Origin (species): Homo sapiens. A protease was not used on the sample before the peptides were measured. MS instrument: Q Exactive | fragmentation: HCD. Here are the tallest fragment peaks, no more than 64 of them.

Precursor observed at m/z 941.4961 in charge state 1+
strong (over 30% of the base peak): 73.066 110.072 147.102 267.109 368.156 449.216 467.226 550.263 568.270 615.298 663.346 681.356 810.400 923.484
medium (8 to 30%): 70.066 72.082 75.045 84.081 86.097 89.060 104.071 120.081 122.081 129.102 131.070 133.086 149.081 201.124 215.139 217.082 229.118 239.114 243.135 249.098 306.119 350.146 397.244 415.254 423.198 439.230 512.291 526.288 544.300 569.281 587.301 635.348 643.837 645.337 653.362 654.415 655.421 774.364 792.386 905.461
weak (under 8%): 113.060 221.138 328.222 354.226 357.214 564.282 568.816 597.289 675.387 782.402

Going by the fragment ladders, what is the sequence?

Precursor m/z 941.4961 at 1+ works out to 940.489 Da neutral mass.

b ladder, read from the N-terminal end, beginning with a proton (1.007):
b2 267.109: +266.102 = maybe E + H; order not shown
b3 368.156: +101.047 = T
b4 467.226: +99.070 = V
b5 568.270: +101.044 = T
b6 681.356: +113.086 = L/I
b7 810.400: +129.044 = E
Gap between the last b ion and the whole peptide (MH+, less water): 113.09 = L/I

These singly charged ions give only part of the sequence: [266.102 Da]TVTLEL. L = Leu or Ile.

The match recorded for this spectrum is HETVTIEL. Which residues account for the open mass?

Gap 266.102 -> HE (266.102)
Peptide mass: 940.487 Da (calculated).

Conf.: 0.99
Interpreted peaks:
  675.387 y6
  267.109 b2
  368.156 b3
  467.226 b4
  568.270 b5
  681.356 b6
  810.400 b7
  243.135 y2-H2O
  449.216 b4-H2O
  550.263 b5-H2O
  663.346 b6-H2O
  792.386 b7-H2O
  239.114 a2
  439.230 a4
  653.362 a6
  782.402 a7
  923.484 prec-H2O
  201.124 int(TV)
  215.139 int(TI)
  415.254 int(TVTI)
  72.082 immonium V
  86.097 immonium L/I
  110.072 immonium H